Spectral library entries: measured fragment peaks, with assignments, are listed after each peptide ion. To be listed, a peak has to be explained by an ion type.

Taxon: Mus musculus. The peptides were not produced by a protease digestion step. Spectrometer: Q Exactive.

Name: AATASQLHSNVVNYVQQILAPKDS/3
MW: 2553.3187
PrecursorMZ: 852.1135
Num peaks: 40
101.070 12 imm(Q)
110.072 13 imm(H)
115.087 6 a2
131.081 4 int AS-CO
136.076 40 imm(Y)
141.102 5 int AP-CO
143.082 8 b2
159.077 5 int AS
169.097 7 int AP
214.118 6 int NV
226.119 4 b3-H2O
226.155 31 int PK
228.134 8 int VQ
242.150 7 int QL
244.129 8 b3
257.124 12 int QQ
278.114 6 int NY
297.156 5 b4-H2O
341.181 11 int PKD
349.171 10 y3
356.191 4 int VQQ
377.182 12 int VNY
412.218 6 int APKD
446.224 100 y4
517.261 54 y5
630.342 18 y6
720.352 9 b14-NH3^2+
743.419 13 y7
963.002 10 b18^2+
981.492 5 b10
999.547 17 y9
1052.546 4 a11
1080.540 35 b11
1098.606 11 y10
1179.615 16 b12
1293.649 19 b13
1375.705 7 y12
1456.701 56 b14
1683.846 12 b16
1811.876 30 b17
Match confidence: almost certain, 99%

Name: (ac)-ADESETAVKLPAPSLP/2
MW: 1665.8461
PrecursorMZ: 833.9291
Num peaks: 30
102.055 28 imm(E)
116.071 72 y1
157.096 13 int PS-CO
167.081 28 int PS-H2O
169.097 16 int PA
171.112 16 int AV
173.128 12 int SL-CO
185.091 24 int PS
201.123 15 int SL
229.082 26 b2
229.154 26 y2
245.076 41 int DE
298.176 27 y3-H2O
358.124 39 b3
413.239 34 y4
427.143 21 b4-H2O
445.155 25 b4
466.266 21 y5-H2O
556.189 26 b5-H2O
581.331 16 y6
657.234 49 b6-H2O
675.245 20 b6
728.270 100 b7-H2O
746.283 17 b7
822.510 29 y8
921.579 22 y9
1086.529 87 b10
1254.618 42 b12
1420.706 22 b14-H2O
1421.686 18 b14-NH3
Match confidence: almost certain, 99%

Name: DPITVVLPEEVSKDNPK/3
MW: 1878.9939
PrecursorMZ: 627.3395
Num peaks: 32
102.055 8 imm(E)
129.102 58 y1-H2O
147.112 4 y1
173.128 7 int TV-CO
183.149 5 int PI-CO
185.091 11 a2
185.165 4 int VL-CO
187.143 2 int IT-CO
197.128 3 int IT-H2O
199.143 6 int VV
201.123 14 int TV
211.143 5 int PI
213.086 13 b2
213.159 4 int VL
215.139 4 int IT
227.102 4 int PE
298.175 3 a3
300.191 12 int TVV
308.161 2 b3-H2O
326.171 7 b3
409.208 8 b4-H2O
427.218 4 b4
508.279 4 b5-H2O
619.321 5 y11-H2O^2+
688.357 5 y6
916.463 2 y8
1027.498 3 y9-H2O
1142.563 100 y10
1255.648 11 y11
1354.711 18 y12
1453.777 9 y13
1554.833 21 y14
Match confidence: almost certain, 99%

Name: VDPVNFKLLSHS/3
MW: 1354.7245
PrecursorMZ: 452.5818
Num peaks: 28
110.072 16 imm(H)
120.081 48 imm(F)
169.133 31 int PV-CO
173.129 5 int LS-CO
185.092 3 int DP-CO
187.107 28 a2
197.128 16 int PV
201.123 4 int LS
213.086 3 int DP
215.103 22 b2
225.098 8 y2-H2O
234.124 3 int NF-CO
243.109 8 y2
262.119 3 int NF
311.171 9 int PVN
330.140 7 y3
443.222 7 y4
458.238 4 int PVNF
556.311 10 y5
684.403 7 y6
831.464 3 y7
927.506 6 y8-H2O
945.514 28 y8
1008.594 7 b9-H2O
1044.582 15 y9
1123.625 24 y10-H2O
1141.632 100 y10
1256.656 10 y11
Match confidence: almost certain, 99%

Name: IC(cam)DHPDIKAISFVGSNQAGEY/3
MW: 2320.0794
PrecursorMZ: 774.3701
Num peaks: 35
101.070 17 imm(Q)
102.055 30 imm(E)
110.072 25 imm(H)
120.081 39 imm(F)
129.066 14 int AG
133.043 7 imm(C(cam))
136.076 82 imm(Y)
159.077 10 int GE-CO
182.081 96 y1
187.071 50 int GE
207.113 5 int SF-CO
235.107 8 int SF
243.109 9 int NQ
293.113 51 y2-H2O
350.135 11 y3-H2O
368.144 7 y3
498.213 10 a4
526.202 19 b4
690.335 9 b12-H2O^2+
738.280 18 b6
777.394 5 b14^2+
812.410 7 b15-NH3^2+
851.377 21 b7
877.922 15 b16^2+
977.462 11 b18^2+
1005.993 6 b19^2+
1032.512 7 b9-H2O
1163.577 5 b10
1496.752 30 b13
1622.810 14 b15-H2O
1865.895 27 b17-NH3
1882.904 100 b17
1953.936 13 b18
1954.939 18 b18 M+1
2139.989 27 b20
Match confidence: almost certain, 99%